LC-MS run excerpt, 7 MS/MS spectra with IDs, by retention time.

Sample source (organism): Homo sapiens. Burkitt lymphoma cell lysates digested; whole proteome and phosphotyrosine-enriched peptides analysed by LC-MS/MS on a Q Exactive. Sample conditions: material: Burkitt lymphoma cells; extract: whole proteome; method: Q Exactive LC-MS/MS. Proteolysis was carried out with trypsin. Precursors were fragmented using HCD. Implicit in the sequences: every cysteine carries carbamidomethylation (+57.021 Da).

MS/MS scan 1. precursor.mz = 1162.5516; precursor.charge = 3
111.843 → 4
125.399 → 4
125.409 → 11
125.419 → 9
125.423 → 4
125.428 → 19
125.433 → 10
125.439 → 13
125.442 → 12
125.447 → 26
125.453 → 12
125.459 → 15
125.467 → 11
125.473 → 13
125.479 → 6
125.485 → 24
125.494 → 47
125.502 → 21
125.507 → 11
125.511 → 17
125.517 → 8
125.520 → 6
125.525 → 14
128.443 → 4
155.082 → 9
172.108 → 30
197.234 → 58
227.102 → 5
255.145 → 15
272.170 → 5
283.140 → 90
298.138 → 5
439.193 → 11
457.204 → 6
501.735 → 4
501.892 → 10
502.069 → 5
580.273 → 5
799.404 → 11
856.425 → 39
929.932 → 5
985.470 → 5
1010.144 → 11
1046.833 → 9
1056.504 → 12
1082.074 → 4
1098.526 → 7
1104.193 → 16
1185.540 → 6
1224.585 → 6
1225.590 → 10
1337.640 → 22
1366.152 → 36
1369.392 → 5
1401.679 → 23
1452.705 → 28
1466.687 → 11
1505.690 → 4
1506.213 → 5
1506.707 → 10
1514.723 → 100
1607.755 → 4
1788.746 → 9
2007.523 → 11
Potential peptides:
1. SSPGQPEAGPEGAQERPSQAAPAVEAEGPGSSQAPR picked at isotope +1 (0.90)
Mods: none
Molecular formula: C143H226N46O56
Order not fixed by the main ion series: P3-Q5, P6-E7, P10-E11, G12-A21, P22-V24, P29-Q33, P35-R36
Identified fragments:
111.843 → 4 ?
125.399 → 4 ?
125.409 → 11 ?
125.419 → 9 ?
125.423 → 4 ?
125.428 → 19 ?
125.433 → 10 ?
125.439 → 13 ?
125.442 → 12 ?
125.447 → 26 ?
125.453 → 12 ?
125.459 → 15 ?
125.467 → 11 ?
125.473 → 13 ?
125.479 → 6 ?
125.485 → 24 ?
125.494 → 47 ?
125.502 → 21 ?
125.507 → 11 ?
125.511 → 17 ?
125.517 → 8 ?
125.520 → 6 ?
125.525 → 14 ?
128.443 → 4 ?
155.082 → 9 ?
172.108 → 30 y3^2+
197.234 → 58 ?
227.102 → 5 ?
255.145 → 15 y2-NH3
272.170 → 5 y2
283.140 → 90 internal-PGQ
298.138 → 5 internal-PEA
439.193 → 11 b5-H2O
457.204 → 6 b5
501.735 → 4 ?
501.892 → 10 ?
502.069 → 5 ?
580.273 → 5 internal-PGQPEA
799.404 → 11 y8
856.425 → 39 y9
929.932 → 5 ?
985.470 → 5 y10
1010.144 → 11 ?
1046.833 → 9 ?
1056.504 → 12 y11
1082.074 → 4 ?
1098.526 → 7 ?
1104.193 → 16 y34^3+
1185.540 → 6 y12
1224.585 → 6 y25^2+
1225.590 → 10 ?
1337.640 → 22 y27^2+
1366.152 → 36 y28^2+
1369.392 → 5 ?
1401.679 → 23 y29^2+
1452.705 → 28 y15
1466.687 → 11 ?
1505.690 → 4 ?
1506.213 → 5 y31-NH3^2+
1506.707 → 10 y16-NH3
1514.723 → 100 y31^2+
1607.755 → 4 ?
1788.746 → 9 ?
2007.523 → 11 ?

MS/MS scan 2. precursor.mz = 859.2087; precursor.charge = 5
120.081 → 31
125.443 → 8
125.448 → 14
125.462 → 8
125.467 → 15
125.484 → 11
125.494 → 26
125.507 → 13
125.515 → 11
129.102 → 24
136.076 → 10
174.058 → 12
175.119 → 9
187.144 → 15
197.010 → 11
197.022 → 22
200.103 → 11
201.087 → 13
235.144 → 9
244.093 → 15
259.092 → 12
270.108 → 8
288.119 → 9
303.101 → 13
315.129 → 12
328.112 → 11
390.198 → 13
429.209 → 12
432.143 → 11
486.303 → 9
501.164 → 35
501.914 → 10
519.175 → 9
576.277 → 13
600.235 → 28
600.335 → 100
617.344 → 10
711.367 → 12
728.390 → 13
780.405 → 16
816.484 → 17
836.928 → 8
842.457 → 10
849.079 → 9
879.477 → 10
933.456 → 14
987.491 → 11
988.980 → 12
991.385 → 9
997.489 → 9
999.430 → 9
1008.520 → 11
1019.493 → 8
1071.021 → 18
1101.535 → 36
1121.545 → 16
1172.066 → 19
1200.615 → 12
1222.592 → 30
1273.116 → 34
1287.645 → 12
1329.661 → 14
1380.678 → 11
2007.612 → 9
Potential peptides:
1. GNKEFGDQAEAAQDATLTTTTFQNEDEKNKEVYMTPLR picked at isotope +1 (0.90)
Mods: none
Molecular formula: C182H284N50O68S
Order not fixed by the main ion series: G1-E4, G6-T16, N24-K30, T35-L37
Identified fragments:
120.081 → 31 Imm-F
125.443 → 8 ?
125.448 → 14 ?
125.462 → 8 ?
125.467 → 15 ?
125.484 → 11 ?
125.494 → 26 ?
125.507 → 13 ?
125.515 → 11 ?
129.102 → 24 ?
136.076 → 10 Imm-Y
174.058 → 12 ?
175.119 → 9 y1
187.144 → 15 ?
197.010 → 11 ?
197.022 → 22 ?
200.103 → 11 ?
201.087 → 13 ?
235.144 → 9 y4-NH3^2+
244.093 → 15 ?
259.092 → 12 ?
270.108 → 8 internal-DAT-H2O
288.119 → 9 internal-DAT
303.101 → 13 ?
315.129 → 12 internal-DQA
328.112 → 11 ?
390.198 → 13 ?
429.209 → 12 b4
432.143 → 11 ?
486.303 → 9 y4
501.164 → 35 ?
501.914 → 10 ?
519.175 → 9 ?
576.277 → 13 b5
600.235 → 28 ?
600.335 → 100 ?
617.344 → 10 y5
711.367 → 12 ?
728.390 → 13 ?
780.405 → 16 y6
816.484 → 17 ?
836.928 → 8 ?
842.457 → 10 ?
849.079 → 9 y21^3+
879.477 → 10 y7
933.456 → 14 y15^2+
987.491 → 11 ?
988.980 → 12 y16-NH3^2+
991.385 → 9 ?
997.489 → 9 y16^2+
999.430 → 9 ?
1008.520 → 11 y8
1019.493 → 8 ?
1071.021 → 18 y17^2+
1101.535 → 36 ?
1121.545 → 16 y18^2+
1172.066 → 19 y19^2+
1200.615 → 12 ?
1222.592 → 30 y20^2+
1273.116 → 34 y21^2+
1287.645 → 12 ?
1329.661 → 14 y22^2+
1380.678 → 11 ?
2007.612 → 9 ?

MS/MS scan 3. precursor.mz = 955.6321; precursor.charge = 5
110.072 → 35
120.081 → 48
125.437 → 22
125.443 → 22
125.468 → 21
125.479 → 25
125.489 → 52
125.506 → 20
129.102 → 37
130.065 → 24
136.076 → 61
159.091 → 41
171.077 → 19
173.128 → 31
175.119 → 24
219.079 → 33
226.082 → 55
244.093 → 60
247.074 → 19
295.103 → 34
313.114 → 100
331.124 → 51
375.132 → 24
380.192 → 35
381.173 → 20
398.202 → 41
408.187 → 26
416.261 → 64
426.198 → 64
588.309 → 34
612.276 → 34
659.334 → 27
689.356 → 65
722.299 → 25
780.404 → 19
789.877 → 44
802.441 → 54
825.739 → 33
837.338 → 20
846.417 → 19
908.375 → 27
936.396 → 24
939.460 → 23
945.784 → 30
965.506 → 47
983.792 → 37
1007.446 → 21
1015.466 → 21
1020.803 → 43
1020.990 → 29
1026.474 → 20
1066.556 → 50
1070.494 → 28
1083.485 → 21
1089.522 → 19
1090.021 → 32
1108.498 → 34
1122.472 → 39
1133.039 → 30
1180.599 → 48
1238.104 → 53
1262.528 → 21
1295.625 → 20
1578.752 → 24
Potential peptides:
1. ENSIWDEKYDAVDMQDMNNPLSHYWISSSHNTYLTGDQLR picked at isotope +1 (0.85)
Mods: none
Molecular formula: C207H302N56O71S2
Order not fixed by the main ion series: E1-N2, I4-V12, D13-M14, D16-N19, P20-L21, G36-D37, Q38-L39
Identified fragments:
110.072 → 35 Imm-H
120.081 → 48 ?
125.437 → 22 ?
125.443 → 22 ?
125.468 → 21 ?
125.479 → 25 ?
125.489 → 52 ?
125.506 → 20 ?
129.102 → 37 ?
130.065 → 24 ?
136.076 → 61 Imm-Y
159.091 → 41 Imm-W
171.077 → 19 ?
173.128 → 31 ?
175.119 → 24 y1
219.079 → 33 internal-DM-CO
226.082 → 55 b2-H2O
244.093 → 60 b2
247.074 → 19 internal-DM
295.103 → 34 ?
313.114 → 100 b3-H2O
331.124 → 51 b3
375.132 → 24 internal-DMQ
380.192 → 35 ?
381.173 → 20 ?
398.202 → 41 ?
408.187 → 26 ?
416.261 → 64 y3
426.198 → 64 b4-H2O
588.309 → 34 y5
612.276 → 34 b5-H2O
659.334 → 27 y11^2+
689.356 → 65 y6
722.299 → 25 ?
780.404 → 19 ?
789.877 → 44 y14^2+
802.441 → 54 y7
825.739 → 33 y21^3+
837.338 → 20 ?
846.417 → 19 y15^2+
908.375 → 27 ?
936.396 → 24 ?
939.460 → 23 y16^2+
945.784 → 30 ?
965.506 → 47 y8
983.792 → 37 y25^3+
1007.446 → 21 ?
1015.466 → 21 ?
1020.803 → 43 ?
1020.990 → 29 y17^2+
1026.474 → 20 y26^3+
1066.556 → 50 y9
1070.494 → 28 ?
1083.485 → 21 ?
1089.522 → 19 y18^2+
1090.021 → 32 y18^2+ iso1
1108.498 → 34 y28^3+
1122.472 → 39 ?
1133.039 → 30 y19^2+
1180.599 → 48 y10
1238.104 → 53 y21^2+
1262.528 → 21 b10-H2O
1295.625 → 20 ?
1578.752 → 24 y14

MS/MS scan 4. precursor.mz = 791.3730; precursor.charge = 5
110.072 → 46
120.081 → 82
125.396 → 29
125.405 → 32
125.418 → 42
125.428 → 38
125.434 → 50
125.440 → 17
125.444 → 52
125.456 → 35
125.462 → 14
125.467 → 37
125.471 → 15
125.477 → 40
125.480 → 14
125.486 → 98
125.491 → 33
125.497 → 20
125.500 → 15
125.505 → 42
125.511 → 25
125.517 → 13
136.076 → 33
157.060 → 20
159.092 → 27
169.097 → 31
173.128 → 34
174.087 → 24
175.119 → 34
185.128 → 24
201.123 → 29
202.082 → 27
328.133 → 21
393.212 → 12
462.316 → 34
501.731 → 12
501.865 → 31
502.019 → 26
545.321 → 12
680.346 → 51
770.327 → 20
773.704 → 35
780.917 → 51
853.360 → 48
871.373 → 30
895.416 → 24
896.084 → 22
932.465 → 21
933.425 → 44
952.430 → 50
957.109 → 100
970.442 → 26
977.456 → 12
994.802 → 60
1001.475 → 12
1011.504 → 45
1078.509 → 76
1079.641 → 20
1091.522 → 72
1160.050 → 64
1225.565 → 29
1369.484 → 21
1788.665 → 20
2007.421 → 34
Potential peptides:
1. NSVCHTATVIANSFMHCGTTSDQFLRDNLEWLAR picked at isotope +1 (0.90)
Mods: only the fixed ones
Molecular formula: C168H259N51O54S3
Order not fixed by the main ion series: N1-S2, V3-A7, S13-F14, G18-T19, T20-D22, Q23-E30, W31-A33
Identified fragments:
110.072 → 46 Imm-H
120.081 → 82 Imm-F
125.396 → 29 ?
125.405 → 32 ?
125.418 → 42 ?
125.428 → 38 ?
125.434 → 50 ?
125.440 → 17 ?
125.444 → 52 ?
125.456 → 35 ?
125.462 → 14 ?
125.467 → 37 ?
125.471 → 15 ?
125.477 → 40 ?
125.480 → 14 ?
125.486 → 98 ?
125.491 → 33 ?
125.497 → 20 ?
125.500 → 15 ?
125.505 → 42 ?
125.511 → 25 ?
125.517 → 13 ?
136.076 → 33 ?
157.060 → 20 ?
159.092 → 27 Imm-W
169.097 → 31 ?
173.128 → 34 internal-TV-CO
174.087 → 24 a2
175.119 → 34 y1
185.128 → 24 internal-IA
201.123 → 29 internal-TV
202.082 → 27 b2
328.133 → 21 ?
393.212 → 12 ?
462.316 → 34 ?
501.731 → 12 ?
501.865 → 31 ?
502.019 → 26 ?
545.321 → 12 y4
680.346 → 51 ?
770.327 → 20 b7
773.704 → 35 y19^3+
780.917 → 51 y12^2+
853.360 → 48 b8-H2O
871.373 → 30 b8
895.416 → 24 y22^3+
896.084 → 22 ?
932.465 → 21 y15^2+
933.425 → 44 y23^3+
952.430 → 50 b9-H2O
957.109 → 100 y24^3+
970.442 → 26 b9
977.456 → 12 ?
994.802 → 60 y25^3+
1001.475 → 12 ?
1011.504 → 45 y17^2+
1078.509 → 76 ?
1079.641 → 20 ?
1091.522 → 72 y18^2+
1160.050 → 64 y19^2+
1225.565 → 29 y20^2+
1369.484 → 21 ?
1788.665 → 20 ?
2007.421 → 34 ?

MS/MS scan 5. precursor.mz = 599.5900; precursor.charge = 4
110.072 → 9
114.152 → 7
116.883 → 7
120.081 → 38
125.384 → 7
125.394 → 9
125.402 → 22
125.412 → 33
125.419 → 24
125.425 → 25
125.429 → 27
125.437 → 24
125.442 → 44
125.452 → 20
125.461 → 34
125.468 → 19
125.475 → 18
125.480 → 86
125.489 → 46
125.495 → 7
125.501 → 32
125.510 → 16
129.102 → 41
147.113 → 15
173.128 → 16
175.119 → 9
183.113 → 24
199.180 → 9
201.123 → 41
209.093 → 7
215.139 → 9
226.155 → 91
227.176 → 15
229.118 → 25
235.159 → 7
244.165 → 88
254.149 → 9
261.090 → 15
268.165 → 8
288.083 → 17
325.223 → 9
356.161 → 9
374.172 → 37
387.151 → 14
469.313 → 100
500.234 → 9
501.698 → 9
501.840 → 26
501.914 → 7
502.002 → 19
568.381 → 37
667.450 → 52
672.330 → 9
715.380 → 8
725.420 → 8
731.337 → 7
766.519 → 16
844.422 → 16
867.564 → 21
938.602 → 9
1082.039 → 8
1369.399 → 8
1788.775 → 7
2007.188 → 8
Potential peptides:
1. LDGDVLMKDVQEIATVVVPKPK picked at isotope +1 (0.90)
Mods: none
Molecular formula: C107H184N26O33S
Order not fixed by the main ion series: L1-D2, G3-V5, L6-E12, P19-K20
Identified fragments:
110.072 → 9 ?
114.152 → 7 ?
116.883 → 7 ?
120.081 → 38 ?
125.384 → 7 ?
125.394 → 9 ?
125.402 → 22 ?
125.412 → 33 ?
125.419 → 24 ?
125.425 → 25 ?
125.429 → 27 ?
125.437 → 24 ?
125.442 → 44 ?
125.452 → 20 ?
125.461 → 34 ?
125.468 → 19 ?
125.475 → 18 ?
125.480 → 86 ?
125.489 → 46 ?
125.495 → 7 ?
125.501 → 32 ?
125.510 → 16 ?
129.102 → 41 y1-H2O
147.113 → 15 y1
173.128 → 16 ?
175.119 → 9 ?
183.113 → 24 ?
199.180 → 9 ?
201.123 → 41 a2
209.093 → 7 ?
215.139 → 9 ?
226.155 → 91 y2-H2O
227.176 → 15 ?
229.118 → 25 b2
235.159 → 7 y4^2+
244.165 → 88 y2
254.149 → 9 ?
261.090 → 15 ?
268.165 → 8 ?
288.083 → 17 internal-DGD
325.223 → 9 internal-VPK
356.161 → 9 ?
374.172 → 37 ?
387.151 → 14 internal-DGDV
469.313 → 100 y4
500.234 → 9 b5
501.698 → 9 ?
501.840 → 26 ?
501.914 → 7 ?
502.002 → 19 ?
568.381 → 37 y5
667.450 → 52 y6
672.330 → 9 b12^2+
715.380 → 8 ?
725.420 → 8 ?
731.337 → 7 ?
766.519 → 16 y7
844.422 → 16 ?
867.564 → 21 y8
938.602 → 9 y9
1082.039 → 8 ?
1369.399 → 8 ?
1788.775 → 7 ?
2007.188 → 8 ?

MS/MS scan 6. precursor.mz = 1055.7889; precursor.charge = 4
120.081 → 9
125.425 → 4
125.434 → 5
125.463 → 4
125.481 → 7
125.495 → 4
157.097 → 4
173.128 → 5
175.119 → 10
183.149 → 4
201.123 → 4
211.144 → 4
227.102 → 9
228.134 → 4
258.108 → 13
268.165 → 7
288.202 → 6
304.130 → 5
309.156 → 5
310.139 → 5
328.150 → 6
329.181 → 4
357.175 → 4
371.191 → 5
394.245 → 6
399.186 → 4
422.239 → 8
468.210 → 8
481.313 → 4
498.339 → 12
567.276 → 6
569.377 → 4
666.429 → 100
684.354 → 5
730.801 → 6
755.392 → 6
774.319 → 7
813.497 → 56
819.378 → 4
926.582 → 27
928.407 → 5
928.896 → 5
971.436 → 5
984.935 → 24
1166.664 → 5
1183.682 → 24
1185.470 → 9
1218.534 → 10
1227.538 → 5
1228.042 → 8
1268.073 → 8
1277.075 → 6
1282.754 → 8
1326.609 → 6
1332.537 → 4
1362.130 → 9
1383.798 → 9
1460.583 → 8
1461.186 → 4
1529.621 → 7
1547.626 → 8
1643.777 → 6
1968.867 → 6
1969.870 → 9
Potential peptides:
1. ADSGHYHCSGIFQSPGPGIPETASVVAITVQELFPAPILR picked at isotope +1 (0.90)
Mods: only the fixed ones
Molecular formula: C190H292N50O57S
Order not fixed by the main ion series: A1-I11, P15-I19, P20-S24, Q31-E32, P37-I38
Identified fragments:
120.081 → 9 Imm-F
125.425 → 4 ?
125.434 → 5 ?
125.463 → 4 ?
125.481 → 7 ?
125.495 → 4 ?
157.097 → 4 ?
173.128 → 5 internal-TV-CO
175.119 → 10 y1
183.149 → 4 internal-IP-CO
201.123 → 4 internal-TV
211.144 → 4 internal-IP
227.102 → 9 internal-PE
228.134 → 4 internal-VQ
258.108 → 13 internal-QE
268.165 → 7 internal-PGI
288.202 → 6 y2
304.130 → 5 ?
309.156 → 5 internal-PGPG
310.139 → 5 internal-PET-H2O
328.150 → 6 internal-PET
329.181 → 4 internal-TVQ
357.175 → 4 internal-VQE
371.191 → 5 internal-QEL
394.245 → 6 ?
399.186 → 4 internal-PETA
422.239 → 8 internal-PGPGI
468.210 → 8 ?
481.313 → 4 y4-NH3
498.339 → 12 y4
567.276 → 6 ?
569.377 → 4 y5
666.429 → 100 y6
684.354 → 5 ?
730.801 → 6 b13^2+
755.392 → 6 ?
774.319 → 7 b14^2+
813.497 → 56 y7
819.378 → 4 ?
926.582 → 27 y8
928.407 → 5 ?
928.896 → 5 ?
971.436 → 5 ?
984.935 → 24 b19^2+
1166.664 → 5 y10-NH3
1183.682 → 24 y10
1185.470 → 9 b11
1218.534 → 10 b24-H2O^2+
1227.538 → 5 b24^2+
1228.042 → 8 b24^2+ iso1
1268.073 → 8 b25-H2O^2+
1277.075 → 6 b25^2+
1282.754 → 8 y11
1326.609 → 6 b26^2+
1332.537 → 4 b12
1362.130 → 9 b27^2+
1383.798 → 9 y12
1460.583 → 8 ?
1461.186 → 4 ?
1529.621 → 7 b14-H2O
1547.626 → 8 b14
1643.777 → 6 ?
1968.867 → 6 b19
1969.870 → 9 b19 iso1

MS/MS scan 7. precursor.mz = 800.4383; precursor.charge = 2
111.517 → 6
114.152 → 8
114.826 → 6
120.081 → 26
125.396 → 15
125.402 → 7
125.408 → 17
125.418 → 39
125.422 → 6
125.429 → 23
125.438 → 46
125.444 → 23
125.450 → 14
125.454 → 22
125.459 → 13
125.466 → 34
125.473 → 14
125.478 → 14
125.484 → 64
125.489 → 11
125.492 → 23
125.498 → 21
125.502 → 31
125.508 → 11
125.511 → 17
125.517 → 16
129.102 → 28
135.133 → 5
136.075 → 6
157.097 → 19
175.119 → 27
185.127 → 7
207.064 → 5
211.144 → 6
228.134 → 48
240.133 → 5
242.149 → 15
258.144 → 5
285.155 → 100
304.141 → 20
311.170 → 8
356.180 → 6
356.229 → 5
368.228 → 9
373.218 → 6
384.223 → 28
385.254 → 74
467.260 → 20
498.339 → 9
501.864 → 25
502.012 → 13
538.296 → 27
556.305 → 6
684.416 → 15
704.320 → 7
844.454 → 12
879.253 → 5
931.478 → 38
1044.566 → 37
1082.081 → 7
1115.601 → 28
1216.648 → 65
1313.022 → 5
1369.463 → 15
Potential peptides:
1. (carb)-LAGVTALSCWLPLR (0.99)
Mods: carbamylation on the N-terminus
Molecular formula: C72H118N20O19S
Order not fixed by the main ion series: P12-L13
Identified fragments:
111.517 → 6 ?
114.152 → 8 ?
114.826 → 6 ?
120.081 → 26 ?
125.396 → 15 ?
125.402 → 7 ?
125.408 → 17 ?
125.418 → 39 ?
125.422 → 6 ?
125.429 → 23 ?
125.438 → 46 ?
125.444 → 23 ?
125.450 → 14 ?
125.454 → 22 ?
125.459 → 13 ?
125.466 → 34 ?
125.473 → 14 ?
125.478 → 14 ?
125.484 → 64 ?
125.489 → 11 ?
125.492 → 23 ?
125.498 → 21 ?
125.502 → 31 ?
125.508 → 11 ?
125.511 → 17 ?
125.517 → 16 ?
129.102 → 28 a1
135.133 → 5 ?
136.075 → 6 ?
157.097 → 19 b1
175.119 → 27 y1
185.127 → 7 internal-AL
207.064 → 5 ?
211.144 → 6 internal-LP
228.134 → 48 b2
240.133 → 5 internal-GVT-H2O
242.149 → 15 ?
258.144 → 5 internal-GVT
285.155 → 100 b3
304.141 → 20 ?
311.170 → 8 ?
356.180 → 6 ?
356.229 → 5 a4
368.228 → 9 y3-NH3
373.218 → 6 ?
384.223 → 28 b4
385.254 → 74 y3
467.260 → 20 b5-H2O
498.339 → 9 y4
501.864 → 25 ?
502.012 → 13 ?
538.296 → 27 b6-H2O
556.305 → 6 b6
684.416 → 15 y5
704.320 → 7 ?
844.454 → 12 y6
879.253 → 5 ?
931.478 → 38 y7
1044.566 → 37 y8
1082.081 → 7 ?
1115.601 → 28 y9
1216.648 → 65 y10
1313.022 → 5 ?
1369.463 → 15 ?